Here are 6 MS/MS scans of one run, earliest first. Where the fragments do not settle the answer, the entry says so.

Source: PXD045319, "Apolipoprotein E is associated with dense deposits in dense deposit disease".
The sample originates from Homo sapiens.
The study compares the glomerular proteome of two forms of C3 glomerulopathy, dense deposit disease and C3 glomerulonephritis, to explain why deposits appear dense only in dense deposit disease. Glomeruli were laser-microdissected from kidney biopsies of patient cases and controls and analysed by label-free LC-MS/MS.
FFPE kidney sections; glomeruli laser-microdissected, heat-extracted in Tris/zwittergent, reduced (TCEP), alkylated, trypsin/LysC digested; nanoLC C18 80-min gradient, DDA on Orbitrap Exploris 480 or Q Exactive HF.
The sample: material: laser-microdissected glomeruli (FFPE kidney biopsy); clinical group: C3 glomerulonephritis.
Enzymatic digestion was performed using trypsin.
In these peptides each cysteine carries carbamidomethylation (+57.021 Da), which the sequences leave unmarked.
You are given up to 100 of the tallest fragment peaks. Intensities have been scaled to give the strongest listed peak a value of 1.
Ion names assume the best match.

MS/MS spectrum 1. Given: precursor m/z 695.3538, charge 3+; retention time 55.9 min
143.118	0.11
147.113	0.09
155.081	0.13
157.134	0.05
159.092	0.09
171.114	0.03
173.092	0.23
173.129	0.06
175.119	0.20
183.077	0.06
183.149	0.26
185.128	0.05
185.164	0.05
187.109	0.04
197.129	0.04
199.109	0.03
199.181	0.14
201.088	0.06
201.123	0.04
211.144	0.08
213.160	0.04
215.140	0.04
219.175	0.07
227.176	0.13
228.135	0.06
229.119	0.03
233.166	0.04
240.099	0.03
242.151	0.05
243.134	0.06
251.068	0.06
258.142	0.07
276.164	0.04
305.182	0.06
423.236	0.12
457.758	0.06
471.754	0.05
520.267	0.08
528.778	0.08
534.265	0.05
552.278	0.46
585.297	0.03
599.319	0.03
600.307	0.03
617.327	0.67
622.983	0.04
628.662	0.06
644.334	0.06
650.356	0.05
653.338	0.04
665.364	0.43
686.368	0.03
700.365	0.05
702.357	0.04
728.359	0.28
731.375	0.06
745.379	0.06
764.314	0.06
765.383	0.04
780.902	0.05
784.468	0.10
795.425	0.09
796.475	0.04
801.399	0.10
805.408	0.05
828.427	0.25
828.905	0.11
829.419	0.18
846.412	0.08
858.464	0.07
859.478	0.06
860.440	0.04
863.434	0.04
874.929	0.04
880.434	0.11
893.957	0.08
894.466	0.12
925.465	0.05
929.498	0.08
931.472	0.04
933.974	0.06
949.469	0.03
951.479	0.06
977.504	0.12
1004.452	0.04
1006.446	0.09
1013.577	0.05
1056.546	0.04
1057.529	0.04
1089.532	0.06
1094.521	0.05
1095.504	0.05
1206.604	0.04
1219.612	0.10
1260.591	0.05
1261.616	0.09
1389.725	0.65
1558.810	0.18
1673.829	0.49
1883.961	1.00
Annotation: 175.119 -> y1 +R | 276.164 -> y2 +T | 423.236 -> y3 +F | 552.278 -> y4 +E | 665.364 -> y5 +I | 828.427 -> y6 +Y | 1089.532 -> y8 +FN | 1260.591 -> y10 +GN | 1558.810 -> y12 +KK[+42.0106] | 1673.829 -> y13 +D | 893.957 -> y14 2+ +I | 1883.961 -> y15 +P | 628.662 -> y15 3+ | 201.088 -> b2 +EA | 534.265 -> y4-H2O | 828.905 -> y13-NH3 2+ | 933.974 -> y15-NH3 2+ | 183.077 -> b2-H2O | 977.504 -> b9-H2O | 173.092 -> a2 | 143.118 -> Imm-K(ac) | 894.466 -> y14 2+ isotope
First choice: EAPIDKK[+42.0106]GNFNYIEFTR 0.45; or EAPIDK[+42.0106]KGNFNYIEFTR 0.45
The fragments leave the site open.

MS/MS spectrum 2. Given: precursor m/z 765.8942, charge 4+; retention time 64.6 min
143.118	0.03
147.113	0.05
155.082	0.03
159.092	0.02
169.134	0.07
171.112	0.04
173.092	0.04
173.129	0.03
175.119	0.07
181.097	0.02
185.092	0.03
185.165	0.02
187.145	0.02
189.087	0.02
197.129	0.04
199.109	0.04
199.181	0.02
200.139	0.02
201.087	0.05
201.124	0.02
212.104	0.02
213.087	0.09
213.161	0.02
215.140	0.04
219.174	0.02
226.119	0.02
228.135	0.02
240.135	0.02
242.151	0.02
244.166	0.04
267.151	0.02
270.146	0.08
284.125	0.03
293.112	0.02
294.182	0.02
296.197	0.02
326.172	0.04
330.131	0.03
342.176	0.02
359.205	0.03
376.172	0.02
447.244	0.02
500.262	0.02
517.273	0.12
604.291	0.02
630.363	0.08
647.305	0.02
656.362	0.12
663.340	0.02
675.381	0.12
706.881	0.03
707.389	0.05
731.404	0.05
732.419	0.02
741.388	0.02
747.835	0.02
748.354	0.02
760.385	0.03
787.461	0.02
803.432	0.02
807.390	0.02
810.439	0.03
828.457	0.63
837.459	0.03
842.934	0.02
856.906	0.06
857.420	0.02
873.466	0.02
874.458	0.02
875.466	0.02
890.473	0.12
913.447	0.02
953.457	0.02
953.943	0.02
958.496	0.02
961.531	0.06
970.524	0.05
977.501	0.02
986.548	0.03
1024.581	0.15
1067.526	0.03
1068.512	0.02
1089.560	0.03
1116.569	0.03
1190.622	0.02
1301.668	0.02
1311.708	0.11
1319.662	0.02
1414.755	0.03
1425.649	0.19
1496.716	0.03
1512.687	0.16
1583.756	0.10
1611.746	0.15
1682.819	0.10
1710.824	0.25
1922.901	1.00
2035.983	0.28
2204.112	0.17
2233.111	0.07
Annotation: 175.119 -> y1 +R | 359.205 -> y3 +PS | 517.273 -> y5 +SA | 630.363 -> y6 +I | 731.404 -> y7 +T | 828.457 -> y8 +P | 1024.581 -> y10 +PV | 875.466 -> y17 2+ | 1425.649 -> b12 | 1512.687 -> b13 +S | 1611.746 -> b14 +V | 1710.824 -> b15 +V | 1922.901 -> b17 +PD | 2035.983 -> b18 +L | 1116.569 -> b20 2+ +PV | 342.176 -> y3-NH3 | 810.439 -> y8-H2O | 647.305 -> b11-NH3 2+ | 747.835 -> b13-H2O 2+ | 1583.756 -> a14 | 1682.819 -> a15 | 169.134 -> internal VP-CO | 171.112 -> internal PT-CO | 173.129 -> internal IS-CO | 181.097 -> internal PT-H2O | 185.092 -> internal PS | 187.145 -> internal TI-CO | 197.129 -> internal VP | 199.109 -> internal PT | 201.124 -> internal IS | 213.087 -> internal PD | 215.140 -> internal TI | 294.182 -> internal PVP | 296.197 -> internal VVP | 326.172 -> internal PDL
First choice: RRSQFFEQGSSDSVVPDLPVPTISAPSR selected as M+1 0.99
Mods: none
Protein match: LIM domain only protein 7 (LMO7, Q8WWI1)

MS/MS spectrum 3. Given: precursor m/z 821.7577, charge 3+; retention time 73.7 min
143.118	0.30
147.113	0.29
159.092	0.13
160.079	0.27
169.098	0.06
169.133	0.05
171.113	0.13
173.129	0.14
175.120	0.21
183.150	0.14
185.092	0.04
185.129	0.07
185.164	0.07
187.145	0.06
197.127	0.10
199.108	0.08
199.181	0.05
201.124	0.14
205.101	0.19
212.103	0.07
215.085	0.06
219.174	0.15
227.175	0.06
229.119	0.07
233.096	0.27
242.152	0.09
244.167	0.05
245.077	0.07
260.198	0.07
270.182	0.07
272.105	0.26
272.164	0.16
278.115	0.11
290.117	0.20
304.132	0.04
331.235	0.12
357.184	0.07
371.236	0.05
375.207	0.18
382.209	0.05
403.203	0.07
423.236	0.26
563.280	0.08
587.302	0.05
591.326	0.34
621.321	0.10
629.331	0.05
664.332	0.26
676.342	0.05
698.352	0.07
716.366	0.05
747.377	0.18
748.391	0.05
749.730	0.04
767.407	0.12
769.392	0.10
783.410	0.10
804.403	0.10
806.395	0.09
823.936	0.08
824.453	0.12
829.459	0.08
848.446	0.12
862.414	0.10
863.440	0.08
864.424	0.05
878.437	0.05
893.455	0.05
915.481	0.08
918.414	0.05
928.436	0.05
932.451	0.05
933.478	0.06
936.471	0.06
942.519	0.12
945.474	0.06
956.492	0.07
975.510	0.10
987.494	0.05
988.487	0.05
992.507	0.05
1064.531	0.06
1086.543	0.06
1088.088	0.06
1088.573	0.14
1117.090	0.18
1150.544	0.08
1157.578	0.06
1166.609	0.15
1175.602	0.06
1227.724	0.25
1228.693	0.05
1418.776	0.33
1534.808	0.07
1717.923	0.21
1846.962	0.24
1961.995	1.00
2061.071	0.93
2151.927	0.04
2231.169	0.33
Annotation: 147.113 -> y1 +K | 260.198 -> y2 +I | 331.235 -> y3 +A | 676.342 -> y6 +SEE | 747.377 -> y7 +A | 862.414 -> y8 +D | 975.510 -> y9 +L | 1088.573 -> y10 +L | 1175.602 -> y11 +S | 1418.776 -> y13 +TK[+14.0157] | 767.407 -> y14 2+ +D | 823.936 -> y15 2+ +I | 1717.923 -> y16 +A | 1846.962 -> y17 +E | 1961.995 -> y18 +D | 2061.071 -> y19 +V | 2231.169 -> y21 +GL | 1166.609 -> y22 2+ +T | 233.096 -> b2 +MT | 290.117 -> b3 +G | 403.203 -> b4 +L | 915.481 -> y17-NH3 2+ | 215.085 -> b2-H2O | 272.105 -> b3-H2O | 205.101 -> a2 | 375.207 -> a4 | 143.118 -> internal GL-CO | 171.113 -> internal GL | 173.129 -> internal SL-CO | 185.129 -> internal AI | 199.181 -> internal LL-CO | 201.124 -> internal SL | 227.175 -> internal LL | 229.119 -> internal ID | 244.167 -> internal TK[+14.0157] | 245.077 -> internal DE | 270.182 -> internal GLV
First choice: MTGLVDEAIDTK[+14.0157]SLLDASEEAIK 0.85
Mods: methylation on K12
Protein match: Vinculin (VCL, P18206)

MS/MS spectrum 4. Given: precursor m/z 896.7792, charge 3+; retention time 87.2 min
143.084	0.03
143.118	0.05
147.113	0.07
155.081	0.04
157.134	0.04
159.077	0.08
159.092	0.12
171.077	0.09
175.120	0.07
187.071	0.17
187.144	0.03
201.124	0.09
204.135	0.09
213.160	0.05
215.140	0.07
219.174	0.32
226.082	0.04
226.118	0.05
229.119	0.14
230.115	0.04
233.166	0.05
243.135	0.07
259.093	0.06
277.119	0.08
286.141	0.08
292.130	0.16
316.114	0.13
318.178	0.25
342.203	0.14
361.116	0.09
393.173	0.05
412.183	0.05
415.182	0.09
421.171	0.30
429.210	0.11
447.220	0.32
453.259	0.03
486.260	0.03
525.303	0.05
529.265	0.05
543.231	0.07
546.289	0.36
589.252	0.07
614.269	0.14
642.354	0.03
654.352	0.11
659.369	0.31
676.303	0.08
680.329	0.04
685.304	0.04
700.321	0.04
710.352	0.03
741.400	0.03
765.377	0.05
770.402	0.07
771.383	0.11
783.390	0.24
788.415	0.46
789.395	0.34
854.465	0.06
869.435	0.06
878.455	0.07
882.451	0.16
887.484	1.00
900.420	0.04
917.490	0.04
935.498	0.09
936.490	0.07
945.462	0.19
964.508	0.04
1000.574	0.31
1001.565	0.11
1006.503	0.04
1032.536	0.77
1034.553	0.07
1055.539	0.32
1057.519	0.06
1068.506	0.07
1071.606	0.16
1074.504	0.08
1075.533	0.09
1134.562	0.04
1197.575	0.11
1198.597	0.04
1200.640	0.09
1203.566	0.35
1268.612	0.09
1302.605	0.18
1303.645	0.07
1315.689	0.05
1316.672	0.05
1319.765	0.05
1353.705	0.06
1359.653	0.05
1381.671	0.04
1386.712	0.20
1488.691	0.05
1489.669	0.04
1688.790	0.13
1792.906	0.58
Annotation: 147.113 -> y1 +K | 204.135 -> y2 +G | 318.178 -> y3 +N | 447.220 -> y4 +E | 546.289 -> y5 +V | 659.369 -> y6 +L | 788.415 -> y7 +E | 887.484 -> y8 +V | 1000.574 -> y9 +I | 1071.606 -> y10 +A | 1200.640 -> y11 +E | 1386.712 -> y13 +GE | 1134.562 -> y21 2+ | 292.130 -> b3 +SGF | 421.171 -> b4 +E | 589.252 -> b6 +PA | 676.303 -> b7 +S | 945.462 -> b9 +LK[+27.9949] | 1074.504 -> b10 +E | 1203.566 -> b11 +E | 1302.605 -> b12 +V | 1359.653 -> b13 +G | 680.329 -> b13 2+ | 1488.691 -> b14 +E | 1688.790 -> b16 +EA | 429.210 -> y4-H2O | 529.265 -> y5-NH3 | 642.354 -> y6-NH3 | 770.402 -> y7-H2O | 771.383 -> y7-NH3 | 159.077 -> internal AS | 187.071 -> internal GE | 201.124 -> internal SL | 213.160 -> internal IV | 215.140 -> internal EL-CO | 229.119 -> internal EV | 243.135 -> internal EL | 259.093 -> internal EE | 277.119 -> internal FE | 286.141 -> internal K[+27.9949]E | 316.114 -> internal GEE | 342.203 -> internal IVE | 415.182 -> internal K[+27.9949]EE | 486.260 -> internal SLK[+27.9949]E | 525.303 -> internal PASLK[+27.9949]
First choice: SGFEPASLK[+27.9949]EEVGEEAIVELVENGK 0.75; or SGFEPAS[+27.9949]LKEEVGEEAIVELVENGK 0.15
The fragments leave the site open.
Protein match: Myosin-9 (MYH9, P35579)

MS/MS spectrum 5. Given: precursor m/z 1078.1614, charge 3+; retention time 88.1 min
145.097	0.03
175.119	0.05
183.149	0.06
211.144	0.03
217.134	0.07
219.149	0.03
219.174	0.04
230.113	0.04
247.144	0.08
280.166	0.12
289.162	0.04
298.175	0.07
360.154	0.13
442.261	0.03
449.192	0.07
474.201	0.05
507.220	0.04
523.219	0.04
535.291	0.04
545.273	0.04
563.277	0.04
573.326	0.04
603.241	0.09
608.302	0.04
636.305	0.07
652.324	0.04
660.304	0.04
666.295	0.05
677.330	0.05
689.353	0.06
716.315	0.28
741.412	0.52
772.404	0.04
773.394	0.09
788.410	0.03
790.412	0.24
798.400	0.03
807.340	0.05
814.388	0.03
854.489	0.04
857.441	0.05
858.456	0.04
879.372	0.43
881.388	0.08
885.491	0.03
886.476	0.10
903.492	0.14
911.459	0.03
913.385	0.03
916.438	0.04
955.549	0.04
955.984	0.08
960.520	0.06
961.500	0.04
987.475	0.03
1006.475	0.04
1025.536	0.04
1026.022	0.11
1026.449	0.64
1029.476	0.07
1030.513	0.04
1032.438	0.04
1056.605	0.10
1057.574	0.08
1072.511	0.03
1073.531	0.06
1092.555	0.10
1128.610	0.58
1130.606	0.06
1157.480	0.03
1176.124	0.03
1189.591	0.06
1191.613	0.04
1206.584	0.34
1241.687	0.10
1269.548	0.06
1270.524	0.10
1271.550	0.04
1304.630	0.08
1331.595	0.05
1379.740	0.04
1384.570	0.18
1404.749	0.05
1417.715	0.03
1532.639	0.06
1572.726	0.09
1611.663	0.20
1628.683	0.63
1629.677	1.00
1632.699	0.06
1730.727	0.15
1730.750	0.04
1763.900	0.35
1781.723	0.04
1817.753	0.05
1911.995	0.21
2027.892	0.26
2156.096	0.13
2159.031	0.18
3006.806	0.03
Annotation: 175.119 -> y1 +R | 289.162 -> y2 +N | 449.192 -> y3 +C | 716.315 -> y6 +N[-17.0265]GL | 879.372 -> y7 +Y | 1026.449 -> y8 +F | 1269.548 -> y10 +NE | 1384.570 -> y11 +D | 1628.683 -> y13 +PF | 230.113 -> b3 +TAG | 563.277 -> b6 +YGI | 677.330 -> b7 +N | 790.412 -> b8 +I | 903.492 -> b9 +L | 960.520 -> b10 +G | 1206.584 -> b12 +MD | 1611.663 -> y13-NH3 | 545.273 -> b6-H2O | 660.304 -> b7-NH3 | 772.404 -> b8-H2O | 773.394 -> b8-NH3 | 885.491 -> b9-H2O | 886.476 -> b9-NH3 | 1073.531 -> b11-H2O | 145.097 -> a2 | 535.291 -> a6 | 280.166 -> internal PLS-H2O | 298.175 -> internal PLS | 360.154 -> internal PFD | 474.201 -> internal PFDN | 603.241 -> internal PFDNE | 1629.677 -> y13 isotope
First choice: TAGYGINILGMDPLSTPFDNEFYN[-17.0265]GLCNR 0.70

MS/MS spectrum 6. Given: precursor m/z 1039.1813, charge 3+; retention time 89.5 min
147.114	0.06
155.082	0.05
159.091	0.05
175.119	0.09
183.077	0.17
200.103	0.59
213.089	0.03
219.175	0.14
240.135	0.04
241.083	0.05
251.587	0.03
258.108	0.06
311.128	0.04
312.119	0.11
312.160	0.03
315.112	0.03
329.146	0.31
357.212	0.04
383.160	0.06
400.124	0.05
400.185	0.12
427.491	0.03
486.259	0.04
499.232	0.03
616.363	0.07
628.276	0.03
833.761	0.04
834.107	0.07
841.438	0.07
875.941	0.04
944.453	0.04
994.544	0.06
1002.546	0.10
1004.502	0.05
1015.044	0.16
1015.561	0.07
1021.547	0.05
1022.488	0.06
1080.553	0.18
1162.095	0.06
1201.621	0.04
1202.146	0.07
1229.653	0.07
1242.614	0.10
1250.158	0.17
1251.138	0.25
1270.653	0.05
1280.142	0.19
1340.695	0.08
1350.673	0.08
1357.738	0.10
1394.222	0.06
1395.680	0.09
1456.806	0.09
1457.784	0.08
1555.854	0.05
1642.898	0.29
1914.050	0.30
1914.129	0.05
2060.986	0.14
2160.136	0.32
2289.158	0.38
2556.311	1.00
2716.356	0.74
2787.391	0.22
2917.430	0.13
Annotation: 147.114 -> y1 +K | 616.363 -> y5 | 1002.546 -> y8 +EK[+14.0157]D | 1229.653 -> y10 +NL | 1357.738 -> y11 +Q | 1456.806 -> y12 +V | 1555.854 -> y13 +V | 1642.898 -> y14 +S | 1914.050 -> y17 +SAL | 1015.044 -> y18 2+ +D | 2160.136 -> y19 +M | 1080.553 -> y19 2+ | 2289.158 -> y20 +E | 1201.621 -> y21 2+ +L | 1250.158 -> y22 2+ +P | 2556.311 -> y23 +G | 2716.356 -> y24 +C | 2787.391 -> y25 +A | 1394.222 -> y25 2+ | 200.103 -> b2 +AQ | 329.146 -> b3 +E | 400.185 -> b4 +A | 357.212 -> y3-H2O | 486.259 -> y4-NH3 | 1340.695 -> y11-NH3 | 183.077 -> b2-NH3 | 312.119 -> b3-NH3 | 383.160 -> b4-NH3 | 155.082 -> internal GP | 258.108 -> internal QE | 315.112 -> internal CGP
First choice: AQEACGPLEMDSALSVVQNLEK[+14.0157]DLQEVK 0.70; or AQEACGPLEMDSALSVVQNLE[+14.0157]KDLQEVK 0.10; or AQEACGPLEMDSALSVVQNLEKD[+14.0157]LQEVK 0.05
The fragments leave the site open.
Protein match: Talin-1 (TLN1, Q9Y490)